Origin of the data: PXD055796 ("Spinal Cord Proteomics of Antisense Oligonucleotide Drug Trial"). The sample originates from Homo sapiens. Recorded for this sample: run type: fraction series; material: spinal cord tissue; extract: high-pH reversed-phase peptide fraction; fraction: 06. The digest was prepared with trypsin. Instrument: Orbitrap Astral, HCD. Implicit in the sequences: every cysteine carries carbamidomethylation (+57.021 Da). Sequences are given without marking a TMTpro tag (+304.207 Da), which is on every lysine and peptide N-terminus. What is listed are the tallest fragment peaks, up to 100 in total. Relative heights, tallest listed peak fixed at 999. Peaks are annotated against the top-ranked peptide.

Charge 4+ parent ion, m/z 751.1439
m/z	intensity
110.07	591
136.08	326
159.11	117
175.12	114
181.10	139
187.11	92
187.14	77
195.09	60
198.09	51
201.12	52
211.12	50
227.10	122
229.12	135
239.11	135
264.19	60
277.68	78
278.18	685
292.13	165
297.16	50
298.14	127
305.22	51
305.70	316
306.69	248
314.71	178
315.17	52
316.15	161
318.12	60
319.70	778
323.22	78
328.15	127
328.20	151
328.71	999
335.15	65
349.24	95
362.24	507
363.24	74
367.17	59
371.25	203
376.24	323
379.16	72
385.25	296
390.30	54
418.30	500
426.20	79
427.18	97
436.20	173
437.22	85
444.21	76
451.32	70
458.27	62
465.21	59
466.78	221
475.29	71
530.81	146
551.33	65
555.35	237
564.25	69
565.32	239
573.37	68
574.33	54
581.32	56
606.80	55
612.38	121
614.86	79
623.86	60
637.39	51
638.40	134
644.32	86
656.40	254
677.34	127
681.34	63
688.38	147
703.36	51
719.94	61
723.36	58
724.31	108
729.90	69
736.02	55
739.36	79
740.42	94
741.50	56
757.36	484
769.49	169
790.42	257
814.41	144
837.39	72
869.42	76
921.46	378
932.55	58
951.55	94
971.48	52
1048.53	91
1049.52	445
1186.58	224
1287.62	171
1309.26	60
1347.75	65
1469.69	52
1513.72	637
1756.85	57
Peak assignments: 110.07 -> H immonium; 136.08 -> Y immonium; 159.11 -> int SV-CO; 175.12 -> y1+; 187.11 -> int SV; 201.12 -> int VE-CO; 211.12 -> int HT-CO; 227.10 -> int PE; 229.12 -> int VE; 239.11 -> int HT; 278.18 -> b2++; 292.13 -> int YQ; 297.16 -> int QSV-H2O; 298.14 -> int SVE-H2O; 305.22 -> tag ion; 315.17 -> int QSV; 316.15 -> int SVE; 318.12 -> y2-NH3+; 319.70 -> b3-H2O++; 328.15 -> int PET; 328.71 -> b3++; 335.15 -> y2+; 367.17 -> int THQ; 376.24 -> b4-H2O++; 379.16 -> int YQS; 385.25 -> b4++; 390.30 -> a1+; 418.30 -> b1+; 436.20 -> y3+; 465.21 -> int PETH; 466.78 -> b5++; 530.81 -> b6++; 555.35 -> b2+; 564.25 -> y4+; 565.32 -> b7-H2O++; 574.33 -> b7++; 614.86 -> b8-H2O++; 623.86 -> b8++; 638.40 -> b3-H2O+; 644.32 -> y10++; 656.40 -> b3+; 677.34 -> y5+; 688.38 -> b9++; 724.31 -> int PETHQM; 741.50 -> a4+; 757.36 -> y12++; 769.49 -> b4+; 790.42 -> y6+; 869.42 -> y14-H2O++; 921.46 -> y7+; 932.55 -> b5+; 971.48 -> y16++; 1049.52 -> y8+; 1186.58 -> y9+; 1287.62 -> y10+; 1513.72 -> y12+
Hits:
1. LHTIYQSVELPETHQMLLQTCR (almost certain, 99%)
Modifications: only the fixed ones; Precursor mass error: -0.7 ppm; Bonds covered: 20 of 21; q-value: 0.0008; Organism: Homo sapiens